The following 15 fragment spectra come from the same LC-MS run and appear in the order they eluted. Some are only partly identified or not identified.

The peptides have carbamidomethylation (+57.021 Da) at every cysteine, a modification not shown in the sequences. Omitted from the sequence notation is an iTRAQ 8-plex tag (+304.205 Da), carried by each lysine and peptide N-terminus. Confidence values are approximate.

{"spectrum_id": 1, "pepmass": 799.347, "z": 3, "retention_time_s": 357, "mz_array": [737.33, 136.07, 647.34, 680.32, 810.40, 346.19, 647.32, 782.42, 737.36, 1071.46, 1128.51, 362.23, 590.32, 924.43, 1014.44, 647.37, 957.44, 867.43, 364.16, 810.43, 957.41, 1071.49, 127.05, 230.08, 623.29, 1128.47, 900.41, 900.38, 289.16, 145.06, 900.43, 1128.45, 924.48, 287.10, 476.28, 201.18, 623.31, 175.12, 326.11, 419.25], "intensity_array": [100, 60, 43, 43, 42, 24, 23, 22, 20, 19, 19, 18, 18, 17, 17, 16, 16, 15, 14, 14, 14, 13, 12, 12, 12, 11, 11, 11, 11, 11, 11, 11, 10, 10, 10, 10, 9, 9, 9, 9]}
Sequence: GGGGGGYGGN(deam)GGN(deam)GGGGYGGGGYGGGR (likely); else GGGGGGYGGNGGN(deam)GGGGYGGGGYGGGR selected as M+1 (unlikely); else GGGGGGYGGN(deam)GGNGGGGYGGGGYGGGR selected as M+1 (unlikely)
The 1 Da shift has two readings: isotope or deamidation.
Peak identities, taking the likeliest candidate:
mz,ion
175.12,y1 +R
289.16,y3 +GG
346.19,y4 +G
623.29,y7 +GGY
680.32,y8 +G
737.33,y9 +G
900.41,y10 +Y
957.41,y11 +G
1014.44,y12 +G
1071.46,y13 +G
1128.47,y14 +G
362.23,b1 +G
476.28,b3 +GG
590.32,b5 +GG
647.34,b6 +G
810.40,b7 +Y
867.43,b8 +G
924.43,b9 +G
230.08,internal GGN(deam)
136.07,imm(Y)

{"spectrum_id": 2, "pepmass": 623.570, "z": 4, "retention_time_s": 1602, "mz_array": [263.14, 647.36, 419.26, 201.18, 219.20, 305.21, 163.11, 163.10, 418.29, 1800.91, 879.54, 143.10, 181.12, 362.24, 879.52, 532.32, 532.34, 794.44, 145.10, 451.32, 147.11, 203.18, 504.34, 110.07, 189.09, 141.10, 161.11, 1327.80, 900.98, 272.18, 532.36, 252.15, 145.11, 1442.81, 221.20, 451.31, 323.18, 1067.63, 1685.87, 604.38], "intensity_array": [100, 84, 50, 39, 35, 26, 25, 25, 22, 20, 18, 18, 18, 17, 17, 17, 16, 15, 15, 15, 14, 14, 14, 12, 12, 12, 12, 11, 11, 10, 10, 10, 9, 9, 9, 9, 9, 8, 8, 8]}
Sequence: GGLDFTKDDENVNSQPF (confident)
PTMs: only the fixed ones
Monoisotopic mass: 2490.2488 Da
Peak identities:
mz,ion
263.14,y2 +PF
362.24,b1 +G
419.26,b2 +G
532.34,b3 +L
647.36,b4 +D
794.44,b5 +F
1327.80,b7 +TK
1442.81,b8 +D
1800.91,b11 +DEN
900.98,b11 2+
504.34,a3
305.21,whole tag

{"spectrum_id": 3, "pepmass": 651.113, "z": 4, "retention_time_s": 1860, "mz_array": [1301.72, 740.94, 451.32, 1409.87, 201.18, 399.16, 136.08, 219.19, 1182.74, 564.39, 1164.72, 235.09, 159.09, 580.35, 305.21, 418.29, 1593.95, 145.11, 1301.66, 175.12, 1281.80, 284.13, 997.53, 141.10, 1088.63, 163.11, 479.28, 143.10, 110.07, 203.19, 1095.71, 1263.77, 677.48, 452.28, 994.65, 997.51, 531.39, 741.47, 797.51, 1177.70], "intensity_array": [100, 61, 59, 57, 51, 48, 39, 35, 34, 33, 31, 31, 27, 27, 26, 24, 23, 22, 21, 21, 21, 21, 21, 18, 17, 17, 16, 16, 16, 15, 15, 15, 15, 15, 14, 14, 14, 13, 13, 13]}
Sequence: KGSITSVQAIYVPADDLTD (probable)
PTMs: only the fixed ones
Monoisotopic mass: 2600.4159 Da
Peak identities:
mz,ion
235.09,y2 +TD
994.65,b4
1095.71,b5 +T
1182.74,b6 +S
1281.80,b7 +V
1409.87,b8 +Q
740.94,b9 2+ +A
1593.95,b10 +I
797.51,b10 2+
1164.72,b6-H2O
1263.77,b7-H2O
284.13,internal PAD
136.08,imm(Y)
305.21,whole tag

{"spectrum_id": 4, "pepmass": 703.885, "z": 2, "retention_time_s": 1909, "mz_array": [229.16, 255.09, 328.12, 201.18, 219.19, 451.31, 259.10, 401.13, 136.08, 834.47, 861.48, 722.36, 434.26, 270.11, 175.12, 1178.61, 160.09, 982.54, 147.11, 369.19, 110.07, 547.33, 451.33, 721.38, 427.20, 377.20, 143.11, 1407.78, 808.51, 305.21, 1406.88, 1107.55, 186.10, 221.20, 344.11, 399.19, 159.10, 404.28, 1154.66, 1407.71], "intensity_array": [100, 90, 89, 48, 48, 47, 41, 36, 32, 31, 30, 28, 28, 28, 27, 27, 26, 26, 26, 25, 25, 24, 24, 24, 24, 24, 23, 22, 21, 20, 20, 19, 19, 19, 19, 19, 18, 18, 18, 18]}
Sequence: GMEVIDTGAPL (unlikely)
Peak identities:
mz,ion
229.16,y2 +PL
721.38,b4
834.47,b5 +I
1107.55,b8 +DTG
1178.61,b9 +A
305.21,whole tag

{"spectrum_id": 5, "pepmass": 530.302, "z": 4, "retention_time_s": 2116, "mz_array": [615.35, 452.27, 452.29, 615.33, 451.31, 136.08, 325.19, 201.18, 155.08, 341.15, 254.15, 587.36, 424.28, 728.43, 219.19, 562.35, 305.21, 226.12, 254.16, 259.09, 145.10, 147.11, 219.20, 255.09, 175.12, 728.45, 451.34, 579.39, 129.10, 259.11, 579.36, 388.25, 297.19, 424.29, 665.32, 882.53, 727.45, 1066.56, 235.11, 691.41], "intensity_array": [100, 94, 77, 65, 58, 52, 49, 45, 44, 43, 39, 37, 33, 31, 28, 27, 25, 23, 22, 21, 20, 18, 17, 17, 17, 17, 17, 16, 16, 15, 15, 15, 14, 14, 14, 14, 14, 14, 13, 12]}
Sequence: FYLPGVAPQDFQK (possible)
Peak identities:
mz,ion
451.31,y1 +K
452.27,b1 +F
615.35,b2 +Y
728.43,b3 +L
562.35,y2-NH3
424.29,a1
325.19,internal PGVA
341.15,internal PQD
136.08,imm(Y)
305.21,whole tag

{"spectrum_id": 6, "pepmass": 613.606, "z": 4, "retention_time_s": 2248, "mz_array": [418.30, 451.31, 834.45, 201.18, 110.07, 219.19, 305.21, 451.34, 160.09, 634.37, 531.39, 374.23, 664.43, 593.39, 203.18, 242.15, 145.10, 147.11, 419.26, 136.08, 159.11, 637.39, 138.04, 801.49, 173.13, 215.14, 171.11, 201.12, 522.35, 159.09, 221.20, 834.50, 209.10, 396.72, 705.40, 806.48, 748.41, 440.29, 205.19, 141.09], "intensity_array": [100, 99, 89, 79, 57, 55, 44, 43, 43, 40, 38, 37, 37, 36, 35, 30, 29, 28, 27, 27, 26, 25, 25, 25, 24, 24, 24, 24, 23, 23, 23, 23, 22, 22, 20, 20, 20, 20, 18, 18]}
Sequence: LTN(deam)AEIVSLLQYHAAAK (confident)
PTMs: deamidation on N3
Monoisotopic mass: 2450.3994 Da
Peak identities:
mz,ion
451.31,y1 +K
522.35,y2 +A
593.39,y3 +A
664.43,y4 +A
801.49,y5 +H
418.30,b1 +L
634.37,b3 +TN(deam)
705.40,b4 +A
834.45,b5 +E
110.07,imm(H)
136.08,imm(Y)
305.21,whole tag

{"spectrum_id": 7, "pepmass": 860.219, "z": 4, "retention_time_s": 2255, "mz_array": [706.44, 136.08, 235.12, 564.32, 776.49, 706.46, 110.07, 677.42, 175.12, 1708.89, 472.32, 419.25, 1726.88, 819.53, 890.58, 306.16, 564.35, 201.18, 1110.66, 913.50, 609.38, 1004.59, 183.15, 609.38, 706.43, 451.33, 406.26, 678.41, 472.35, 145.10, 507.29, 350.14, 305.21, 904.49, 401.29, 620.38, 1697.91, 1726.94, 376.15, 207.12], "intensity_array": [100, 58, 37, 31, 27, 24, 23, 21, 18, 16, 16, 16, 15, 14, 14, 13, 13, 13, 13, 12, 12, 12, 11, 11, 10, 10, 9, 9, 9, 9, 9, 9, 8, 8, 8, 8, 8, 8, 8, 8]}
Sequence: TTGIVLDSGD(-h2o)GVSHTVPIYEGYALPHAILR (unlikely)
Peak identities:
mz,ion
175.12,y1 +R
401.29,y3 +IL
472.32,y4 +A
609.38,y5 +H
706.43,y6 +P
819.53,y7 +L
1110.66,y10 +GYA
406.26,b1 +T
564.32,b3 +TG
677.42,b4 +I
776.49,b5 +V
1004.59,b7 +LD
1726.88,b15
913.50,b16 2+ +V
1708.89,b15-H2O
904.49,b16-H2O 2+
235.12,internal PH
306.16,internal PHA
110.07,imm(H)
136.08,imm(Y)

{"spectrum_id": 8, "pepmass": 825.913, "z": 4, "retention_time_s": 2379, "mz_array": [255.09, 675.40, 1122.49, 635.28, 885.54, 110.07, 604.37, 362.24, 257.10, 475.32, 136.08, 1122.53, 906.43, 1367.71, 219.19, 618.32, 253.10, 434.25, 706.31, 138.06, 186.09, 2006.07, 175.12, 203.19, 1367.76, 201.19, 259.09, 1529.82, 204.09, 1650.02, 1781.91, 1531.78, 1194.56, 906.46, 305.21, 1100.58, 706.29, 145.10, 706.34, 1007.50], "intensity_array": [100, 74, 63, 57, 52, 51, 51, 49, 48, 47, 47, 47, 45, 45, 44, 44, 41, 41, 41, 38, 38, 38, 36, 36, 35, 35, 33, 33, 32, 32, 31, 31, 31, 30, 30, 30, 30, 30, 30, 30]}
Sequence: ELGAPIVMHDYLTGGFTAN(deam)TSLAHYCR selected as M+1 (possible); else ELGAPIVMHDYLTGGFTANTSLAHYCR selected as M+2 (unlikely)
The 1 Da shift has two readings: isotope or deamidation.
Peak identities, taking the likeliest candidate:
mz,ion
635.28,y4
706.31,y5 +A
906.43,y7 +SL
1122.49,y9 +N(deam)T
434.25,b1 +E
604.37,b3 +LG
675.40,b4 +A
885.54,b6 +PI
1367.71,b10
2006.07,b16
110.07,imm(H)
136.08,imm(Y)
305.21,whole tag

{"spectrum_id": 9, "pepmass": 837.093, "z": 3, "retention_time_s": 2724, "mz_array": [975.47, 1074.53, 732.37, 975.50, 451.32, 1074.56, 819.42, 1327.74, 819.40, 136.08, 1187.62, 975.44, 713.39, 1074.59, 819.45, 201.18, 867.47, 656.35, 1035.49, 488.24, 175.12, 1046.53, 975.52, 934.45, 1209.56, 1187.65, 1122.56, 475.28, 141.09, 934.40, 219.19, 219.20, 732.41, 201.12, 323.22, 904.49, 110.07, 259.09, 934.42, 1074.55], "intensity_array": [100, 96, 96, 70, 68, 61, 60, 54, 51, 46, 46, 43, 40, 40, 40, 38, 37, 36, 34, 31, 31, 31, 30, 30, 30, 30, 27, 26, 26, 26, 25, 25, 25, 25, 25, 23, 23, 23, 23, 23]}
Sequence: TSYGFDVLLSSTN(deam)SPAFNAGR (confident)
PTMs: deamidation on N13
Monoisotopic mass: 2508.2439 Da
Peak identities:
mz,ion
175.12,y1 +R
732.37,y7
819.40,y8 +S
934.45,y9 +N(deam)
1035.49,y10 +T
1209.56,y12 +SS
656.35,b3 +TSY
975.47,b6 +GFD
1074.55,b7 +V
1187.62,b8 +L
475.28,b2-H2O
136.08,imm(Y)

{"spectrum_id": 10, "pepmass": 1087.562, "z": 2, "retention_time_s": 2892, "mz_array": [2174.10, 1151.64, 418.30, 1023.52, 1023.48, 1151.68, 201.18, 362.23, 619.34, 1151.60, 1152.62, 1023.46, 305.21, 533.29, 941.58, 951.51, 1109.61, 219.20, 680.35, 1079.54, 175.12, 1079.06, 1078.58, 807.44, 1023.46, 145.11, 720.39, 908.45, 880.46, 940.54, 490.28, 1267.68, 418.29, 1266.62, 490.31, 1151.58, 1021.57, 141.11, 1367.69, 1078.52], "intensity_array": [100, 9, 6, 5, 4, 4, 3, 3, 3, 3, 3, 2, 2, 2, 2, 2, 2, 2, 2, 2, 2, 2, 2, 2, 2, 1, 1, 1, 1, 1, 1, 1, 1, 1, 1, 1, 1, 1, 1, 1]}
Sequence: GQETSTN(deam)SIASIFAWTR (confident)
PTMs: deamidation on N7
Monoisotopic mass: 2173.0958 Da
Peak identities:
mz,ion
175.12,y1 +R
533.29,y4 +AWT
680.35,y5 +F
880.46,y7 +SI
951.51,y8 +A
1151.64,y10 +SI
1367.69,y12 +TN(deam)
362.23,b1 +G
619.34,b3 +QE
720.39,b4 +T
908.45,b6 +ST
1023.48,b7 +N(deam)
1079.06,parent-NH3 2+
2174.10,parent
305.21,whole tag

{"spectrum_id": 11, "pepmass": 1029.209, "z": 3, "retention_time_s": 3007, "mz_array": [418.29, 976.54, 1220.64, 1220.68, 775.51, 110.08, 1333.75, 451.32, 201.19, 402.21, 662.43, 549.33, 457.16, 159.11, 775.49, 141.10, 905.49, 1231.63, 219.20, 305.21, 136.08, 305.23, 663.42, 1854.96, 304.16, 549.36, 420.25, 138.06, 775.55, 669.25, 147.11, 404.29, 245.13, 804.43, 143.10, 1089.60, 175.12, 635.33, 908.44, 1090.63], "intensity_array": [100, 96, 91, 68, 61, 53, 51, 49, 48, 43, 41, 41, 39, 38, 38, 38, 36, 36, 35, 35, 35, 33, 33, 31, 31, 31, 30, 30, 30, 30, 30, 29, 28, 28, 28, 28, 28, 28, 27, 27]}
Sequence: IMLLPEDDPN(deam)ATHIMIATGTGVAPFR (likely); else IMLLPEDDPNATHIMIATGTGVAPFR selected as M+1 (unlikely)
The 1 Da shift has two readings: isotope or deamidation.
Peak identities, taking the likeliest candidate:
mz,ion
175.12,y1 +R
804.43,y8
905.49,y9 +T
976.54,y10 +A
1089.60,y11 +I
1220.64,y12 +M
1333.75,y13 +I
1854.96,y18
418.29,b1 +I
549.33,b2 +M
775.51,b4 +LL
402.21,y3-NH3
305.21,whole tag

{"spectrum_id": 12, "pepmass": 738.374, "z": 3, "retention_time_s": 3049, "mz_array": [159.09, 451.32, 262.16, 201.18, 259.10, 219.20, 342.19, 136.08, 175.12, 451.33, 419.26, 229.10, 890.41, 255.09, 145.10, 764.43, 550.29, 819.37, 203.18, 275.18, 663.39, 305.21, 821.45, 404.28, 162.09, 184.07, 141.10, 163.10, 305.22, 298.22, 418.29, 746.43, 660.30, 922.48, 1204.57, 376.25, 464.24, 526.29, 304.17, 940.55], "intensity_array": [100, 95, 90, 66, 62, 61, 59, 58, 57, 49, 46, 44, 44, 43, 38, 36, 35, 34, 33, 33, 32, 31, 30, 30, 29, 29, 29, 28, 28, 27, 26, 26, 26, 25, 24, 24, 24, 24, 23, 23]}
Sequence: NMITGTSQADCAVLIIDS (probable)
PTMs: only the fixed ones
Monoisotopic mass: 2212.1022 Da
Peak identities:
mz,ion
1204.57,y11
419.26,b1 +N
550.29,b2 +M
663.39,b3 +I
764.43,b4 +T
821.45,b5 +G
922.48,b6 +T
746.43,b4-H2O

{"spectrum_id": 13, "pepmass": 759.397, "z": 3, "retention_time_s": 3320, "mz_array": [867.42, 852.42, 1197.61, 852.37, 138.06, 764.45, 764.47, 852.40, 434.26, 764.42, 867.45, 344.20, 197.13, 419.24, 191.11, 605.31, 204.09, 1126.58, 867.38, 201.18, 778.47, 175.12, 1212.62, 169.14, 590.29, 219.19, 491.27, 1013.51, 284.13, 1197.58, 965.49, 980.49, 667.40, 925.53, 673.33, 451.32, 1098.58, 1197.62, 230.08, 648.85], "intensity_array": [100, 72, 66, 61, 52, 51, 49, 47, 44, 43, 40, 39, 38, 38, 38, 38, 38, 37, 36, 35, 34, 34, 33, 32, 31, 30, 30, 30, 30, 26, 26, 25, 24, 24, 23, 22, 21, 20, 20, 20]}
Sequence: EGNFDLVGNN(deam)FPVFFVR (unlikely); else EGNFDLVGN(deam)NFPVFFVR (unlikely)
The site of the modification is ambiguous.
Peak identities, taking the likeliest candidate:
mz,ion
175.12,y1 +R
667.40,y5
764.45,y6 +P
1197.61,y10
648.85,y11 2+ +V
434.26,b1 +E
491.27,b2 +G
605.31,b3 +N
867.42,b5 +FD
980.49,b6 +L
344.20,internal FPV

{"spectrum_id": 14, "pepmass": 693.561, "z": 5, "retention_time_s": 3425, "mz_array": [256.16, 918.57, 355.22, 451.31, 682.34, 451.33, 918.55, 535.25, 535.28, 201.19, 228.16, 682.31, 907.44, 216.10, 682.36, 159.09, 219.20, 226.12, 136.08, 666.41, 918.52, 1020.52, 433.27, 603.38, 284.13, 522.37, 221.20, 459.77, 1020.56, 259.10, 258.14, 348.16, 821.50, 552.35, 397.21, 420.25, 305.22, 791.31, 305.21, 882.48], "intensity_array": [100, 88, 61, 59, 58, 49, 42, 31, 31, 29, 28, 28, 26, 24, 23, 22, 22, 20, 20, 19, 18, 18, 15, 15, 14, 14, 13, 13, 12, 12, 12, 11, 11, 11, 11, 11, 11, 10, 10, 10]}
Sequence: DDFPQLQFEAAWALTNIASGTSENTK selected as M+1 (likely); else DDFPQLQFEAAWALTN(deam)IASGTSENTK (unlikely)
The 1 Da shift has two readings: isotope or deamidation.
Peak identities, taking the likeliest candidate:
mz,ion
451.33,y1 +K
666.41,y3 +NT
882.48,y5 +SE
420.25,b1 +D
682.34,b3 +DF
907.44,b5 +PQ
1020.52,b6 +L
216.10,internal ASG
348.16,internal FEA
159.09,imm(W)

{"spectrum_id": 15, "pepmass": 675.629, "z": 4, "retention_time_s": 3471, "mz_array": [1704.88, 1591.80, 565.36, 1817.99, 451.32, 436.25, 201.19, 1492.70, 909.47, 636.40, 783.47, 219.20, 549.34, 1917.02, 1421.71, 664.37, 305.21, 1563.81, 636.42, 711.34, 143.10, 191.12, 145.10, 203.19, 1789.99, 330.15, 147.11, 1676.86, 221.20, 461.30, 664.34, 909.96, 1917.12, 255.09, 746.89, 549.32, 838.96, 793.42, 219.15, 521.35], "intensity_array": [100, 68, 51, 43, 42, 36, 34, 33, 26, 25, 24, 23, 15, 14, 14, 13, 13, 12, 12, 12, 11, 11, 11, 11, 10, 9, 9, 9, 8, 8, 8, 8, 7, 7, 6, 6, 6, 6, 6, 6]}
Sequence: MLN(deam)EDELRDAVLLVFANK (confident)
PTMs: deamidation on N3
Monoisotopic mass: 2698.4825 Da
Peak identities:
mz,ion
451.32,y1 +K
565.36,y2 +N
636.40,y3 +A
783.47,y4 +F
436.25,b1 +M
549.34,b2 +L
664.37,b3 +N(deam)
793.42,b4 +E
1421.71,b9
711.34,b9 2+
1492.70,b10 +A
1591.80,b11 +V
1704.88,b12 +L
1817.99,b13 +L
909.47,b13 2+
1917.02,b14 +V
521.35,a2
1563.81,a11
305.21,whole tag

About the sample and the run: The sample was taken from Arachis hypogaea. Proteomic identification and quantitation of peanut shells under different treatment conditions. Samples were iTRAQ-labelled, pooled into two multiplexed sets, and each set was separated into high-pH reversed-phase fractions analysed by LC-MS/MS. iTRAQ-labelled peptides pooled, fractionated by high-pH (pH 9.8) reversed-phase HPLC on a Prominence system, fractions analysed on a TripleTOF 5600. Recorded for this sample: run type: fraction series; material: shell; extract: high-pH reversed-phase peptide fraction; itraq channels: mixed treatment conditions. Digested with trypsin. Run on TripleTOF 5600.